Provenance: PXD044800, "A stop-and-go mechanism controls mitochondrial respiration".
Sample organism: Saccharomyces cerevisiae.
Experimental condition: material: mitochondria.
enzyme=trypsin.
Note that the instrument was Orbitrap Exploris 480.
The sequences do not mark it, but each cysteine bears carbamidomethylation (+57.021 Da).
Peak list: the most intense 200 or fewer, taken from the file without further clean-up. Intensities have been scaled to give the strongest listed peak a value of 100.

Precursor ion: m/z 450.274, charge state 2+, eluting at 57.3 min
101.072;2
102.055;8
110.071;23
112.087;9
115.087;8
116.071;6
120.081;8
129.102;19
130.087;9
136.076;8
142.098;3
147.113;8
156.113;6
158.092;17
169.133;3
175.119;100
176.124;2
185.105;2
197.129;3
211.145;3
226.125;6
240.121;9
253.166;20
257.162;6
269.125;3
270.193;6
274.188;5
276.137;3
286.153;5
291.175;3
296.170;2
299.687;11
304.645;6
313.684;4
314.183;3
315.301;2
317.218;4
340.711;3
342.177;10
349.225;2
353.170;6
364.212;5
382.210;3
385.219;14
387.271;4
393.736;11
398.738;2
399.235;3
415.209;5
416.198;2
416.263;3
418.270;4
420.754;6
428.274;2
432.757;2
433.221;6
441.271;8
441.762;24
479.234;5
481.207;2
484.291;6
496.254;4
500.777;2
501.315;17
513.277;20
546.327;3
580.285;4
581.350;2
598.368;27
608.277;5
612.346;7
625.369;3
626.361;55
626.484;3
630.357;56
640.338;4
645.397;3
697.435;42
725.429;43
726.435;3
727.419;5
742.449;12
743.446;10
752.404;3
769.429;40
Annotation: 175.12 is y1 +R; 274.19 is y2 +V; 387.27 is y3 +L; 501.32 is y4 +N; 630.36 is y5 +E; 393.74 is y6^2 +R; 270.19 is b2 +IR; 399.24 is b3 +E; 513.28 is b4 +N; 626.36 is b5 +L; 313.68 is b5^2; 725.43 is b6 +V; 158.09 is y1-NH3; 257.16 is y2-NH3; 484.29 is y4-NH3; 612.35 is y5-H2O; 769.43 is y6-NH3; 385.22 is y6-NH3^2; 253.17 is b2-NH3; 382.21 is b3-NH3; 496.25 is b4-NH3; 598.37 is a5; 697.44 is a6; 441.27 is parent-H2O^2; 441.76 is parent-NH3^2; 286.15 is int RE; 102.06 is immonium E; 112.09 is immonium R-NH3; 176.12 is y1 isotope; 314.18 is b5^2 isotope; 726.44 is b6 isotope
Proposed peptides:
1) IRENLVR (99%)
PTMs: none | Molecular formula: C38H70N14O11 | Monoisotopic mass: 898.5348 Da | Share of listed intensity explained: 67% | Bonds covered: 6 of 6 | Protein match: Prohibitin-2 (PHB2, P50085) | Species: Saccharomyces cerevisiae | Observed mass: 898.533 Da | Specificity: one end was not made by the enzyme | Residues whose order the peaks leave open: none